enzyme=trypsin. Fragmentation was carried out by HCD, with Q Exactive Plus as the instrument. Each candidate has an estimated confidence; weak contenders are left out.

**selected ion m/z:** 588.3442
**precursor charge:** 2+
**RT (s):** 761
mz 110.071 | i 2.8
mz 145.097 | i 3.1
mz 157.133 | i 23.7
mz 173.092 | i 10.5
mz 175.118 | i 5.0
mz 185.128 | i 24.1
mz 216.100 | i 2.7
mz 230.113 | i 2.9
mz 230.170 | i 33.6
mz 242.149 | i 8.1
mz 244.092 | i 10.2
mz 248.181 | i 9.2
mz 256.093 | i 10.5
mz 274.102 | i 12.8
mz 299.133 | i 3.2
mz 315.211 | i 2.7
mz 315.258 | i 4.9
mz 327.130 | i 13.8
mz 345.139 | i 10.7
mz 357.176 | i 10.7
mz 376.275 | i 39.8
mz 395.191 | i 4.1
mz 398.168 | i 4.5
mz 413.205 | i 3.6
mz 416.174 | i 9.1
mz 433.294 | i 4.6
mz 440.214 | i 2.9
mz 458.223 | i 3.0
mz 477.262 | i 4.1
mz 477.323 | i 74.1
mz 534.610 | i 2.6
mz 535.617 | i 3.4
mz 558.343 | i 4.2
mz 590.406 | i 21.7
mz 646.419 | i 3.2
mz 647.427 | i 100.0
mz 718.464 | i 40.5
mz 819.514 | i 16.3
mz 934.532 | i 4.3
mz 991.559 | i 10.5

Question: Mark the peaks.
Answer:
y(1) +K(+229.16) 376.275
y(2) +T 477.323
y(3) +L 590.406
y(4) +G 647.427
y(5) +A 718.464
y(6) +T 819.514
y(7) +D 934.532
y(8) +G 991.559
b(2) +LA 185.128
b(3) +G 242.149
b(4) +D 357.176
b(5) +T 458.223
b(5)-H2O 440.214
a(2) 157.133
int TA-CO 145.097
int TA 173.092
int TAG 230.113
int AGD 244.092
int GDT-H2O 256.093
int GDT 274.102
int AGDT 345.139
whole tag 230.170

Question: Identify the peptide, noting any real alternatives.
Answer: LAGDTAGLTK(+229.16)
Match confidence: 0.99